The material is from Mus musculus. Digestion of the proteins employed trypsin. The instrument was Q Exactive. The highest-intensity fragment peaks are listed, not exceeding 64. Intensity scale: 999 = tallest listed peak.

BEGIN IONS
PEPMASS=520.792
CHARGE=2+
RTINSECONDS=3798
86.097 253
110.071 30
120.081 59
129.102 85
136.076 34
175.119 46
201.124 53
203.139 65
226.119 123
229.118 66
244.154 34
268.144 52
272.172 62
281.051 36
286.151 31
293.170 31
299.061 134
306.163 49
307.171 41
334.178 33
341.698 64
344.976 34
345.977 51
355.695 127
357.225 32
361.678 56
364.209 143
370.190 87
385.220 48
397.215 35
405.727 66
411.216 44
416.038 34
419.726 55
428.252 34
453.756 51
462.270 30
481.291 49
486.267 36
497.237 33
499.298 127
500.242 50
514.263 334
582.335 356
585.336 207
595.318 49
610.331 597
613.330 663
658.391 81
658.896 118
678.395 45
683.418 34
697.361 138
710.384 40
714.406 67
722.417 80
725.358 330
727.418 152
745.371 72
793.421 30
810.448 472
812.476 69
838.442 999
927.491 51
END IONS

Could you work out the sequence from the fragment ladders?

The precursor, m/z 520.792 with charge state 2+, has neutral mass 1039.569 Da.

The y ladder begins at 19.018 (water plus a proton) and is read from the C-terminus:
y2 203.139: +184.121 = maybe A + L/I; order not shown
y4 428.252: +225.113 = maybe P + Q; order not shown
y6 683.418: +255.166 = maybe R + V; order not shown
y8 927.491: +244.073 = maybe D + E, or M(+15.99) + P; order not shown
What is left from the last y ion to MH+: 113.09 = L/I

Reading the b ions from the N-terminus, with a proton (1.007) as the start:
b2 229.118: +228.111 = maybe D + L/I, or E + V, or M + P; order not shown
b4 514.263: +285.145 = maybe E + R, or V + W; order not shown
b5 613.330: +99.067 = V
b6 710.384: +97.054 = P
b7 838.442: +128.058 = Q
The whole peptide (MH+ - H2O) lies 184.12 above the last b ion, matching maybe A + L/I; order not shown

The complement of y 927.491 lies 115.02 from b 229.118: D
The complement of y 683.418 lies 129.05 from b 229.118: E
The complement of y 683.418 lies 156.10 from b 514.263: R

Combined: LDERVPQ(184.121 Da). These steps give only the mass of each gap. Any L could be I.

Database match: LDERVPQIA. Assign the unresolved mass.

184.121 Da is IA, whose residues add up to 184.121.
Peptide mass: 1039.566 Da (calculated).

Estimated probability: 0.99
Ions assigned: b7 = 838.44, b5 = 613.33, a7 = 810.45, b4 = 514.26, immonium L/I = 86.10, a5 = 585.34, b6^2 = 355.70, b2 = 229.12, y2 = 203.14, b7^2 = 419.73, a2 = 201.12, y8 = 927.49, b5-H2O = 595.32, internal RVPQ = 481.29, internal ERV = 385.22, b5^2 = 307.17, b6 = 710.38, a4 = 486.27, y4 = 428.25, y6 = 683.42, b4-NH3 = 497.24